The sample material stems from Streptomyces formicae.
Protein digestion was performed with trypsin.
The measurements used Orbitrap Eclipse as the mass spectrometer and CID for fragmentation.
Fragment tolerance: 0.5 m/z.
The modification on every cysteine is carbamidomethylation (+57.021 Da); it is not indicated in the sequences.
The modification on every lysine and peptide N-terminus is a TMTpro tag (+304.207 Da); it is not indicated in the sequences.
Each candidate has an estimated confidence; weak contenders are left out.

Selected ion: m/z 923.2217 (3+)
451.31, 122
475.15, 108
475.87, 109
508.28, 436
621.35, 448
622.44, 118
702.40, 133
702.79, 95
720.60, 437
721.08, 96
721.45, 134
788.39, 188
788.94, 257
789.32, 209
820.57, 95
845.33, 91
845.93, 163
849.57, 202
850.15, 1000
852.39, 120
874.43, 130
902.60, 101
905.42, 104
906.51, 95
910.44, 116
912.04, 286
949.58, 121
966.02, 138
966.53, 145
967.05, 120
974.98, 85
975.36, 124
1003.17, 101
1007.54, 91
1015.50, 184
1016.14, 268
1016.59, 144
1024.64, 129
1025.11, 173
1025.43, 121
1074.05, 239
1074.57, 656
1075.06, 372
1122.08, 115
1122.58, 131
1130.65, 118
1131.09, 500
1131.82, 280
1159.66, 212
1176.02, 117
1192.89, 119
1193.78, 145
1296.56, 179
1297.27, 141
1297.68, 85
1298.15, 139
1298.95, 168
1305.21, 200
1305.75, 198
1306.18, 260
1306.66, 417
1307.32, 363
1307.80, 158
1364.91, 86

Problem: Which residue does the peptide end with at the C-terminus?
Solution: Lysine [K].

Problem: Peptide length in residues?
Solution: The peptide is 19 residues long.

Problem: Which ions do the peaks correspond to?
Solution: 451.31 is y1+ +K | 508.28 is y2+ +G | 621.35 is y3+ +I | 720.60 is y4+ +V | 1364.91 is y11+ | 1176.02 is y18++ | 949.58 is b3+ +LVK | 788.39 is b10++ | 845.33 is b11++ +N | 975.36 is b14++ +GTT | 1024.64 is b15++ +V | 1074.57 is b16++ +V | 1131.09 is b17++ +I | 902.60 is y6-H2O+ | 702.40 is b8++ or y4-H2O+ | 622.44 is y3+ iso1

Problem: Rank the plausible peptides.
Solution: LVKPANTAGDNGTTVVIGK (prob. 0.99)

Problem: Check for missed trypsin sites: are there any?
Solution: Missed sites: 0.